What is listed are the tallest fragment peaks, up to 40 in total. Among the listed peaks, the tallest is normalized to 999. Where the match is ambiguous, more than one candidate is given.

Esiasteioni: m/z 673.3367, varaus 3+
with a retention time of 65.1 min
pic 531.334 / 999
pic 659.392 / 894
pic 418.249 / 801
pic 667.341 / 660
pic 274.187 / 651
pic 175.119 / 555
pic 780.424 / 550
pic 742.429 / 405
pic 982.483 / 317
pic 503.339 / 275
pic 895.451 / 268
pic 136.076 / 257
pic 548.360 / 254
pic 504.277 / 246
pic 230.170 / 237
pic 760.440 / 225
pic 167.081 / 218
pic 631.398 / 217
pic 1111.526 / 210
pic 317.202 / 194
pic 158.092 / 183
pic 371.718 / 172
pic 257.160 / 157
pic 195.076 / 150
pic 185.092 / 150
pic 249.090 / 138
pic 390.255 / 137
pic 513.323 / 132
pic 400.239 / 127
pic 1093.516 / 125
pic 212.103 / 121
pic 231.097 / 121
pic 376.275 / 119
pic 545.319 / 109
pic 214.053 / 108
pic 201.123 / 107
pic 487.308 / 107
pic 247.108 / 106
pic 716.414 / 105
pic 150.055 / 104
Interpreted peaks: 175.12 y1 +R, 274.19 y2 +V, 504.28 y4 +TE, 667.34 y5 +Y, 780.42 y6 +I, 895.45 y7 +D, 982.48 y8 +S, 1111.53 y9 +E, 317.20 b1 +[+229.1629]-S, 418.25 b2 +T, 531.33 b3 +L, 659.39 b4 +Q, 760.44 b5 +T, 158.09 y1-NH3, 257.16 y2-NH3, 1093.52 y9-H2O, 400.24 b2-H2O, 513.32 b3-H2O, 742.43 b5-H2O, 390.26 a2, 503.34 a3, 631.40 a4, 231.10 int. TE, 249.09 int. TM[+15.9949], 136.08 Y immonium, 230.17 cleaved tag
Peptide candidates:
  [+229.1629]-STLQTM[+15.9949]ESDIYTEVR: 99%
Modified residues: a TMT 6/10/11-plex tag on the N-terminus and oxidation on M6 | Molecular formula: C82[13C]4H141N20[15N]O32S | Intensity explained: 82% | Bond coverage: 13 of 14 | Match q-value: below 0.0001 | Source protein: Cytoskeleton-associated protein 4 (CKAP4, Q07065) | Residues: 312-326 | Organism: Homo sapiens | Stretches of unproven order: T12-E13

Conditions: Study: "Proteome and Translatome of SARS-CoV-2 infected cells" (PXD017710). This one is from Homo sapiens. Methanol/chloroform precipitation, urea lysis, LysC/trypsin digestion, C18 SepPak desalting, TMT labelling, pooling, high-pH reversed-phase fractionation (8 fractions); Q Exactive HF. Sample details: run type: fraction series; material: cells; fraction: 2. Digest: trypsin. Mass spectrometer Q Exactive HF, fragmentation HCD.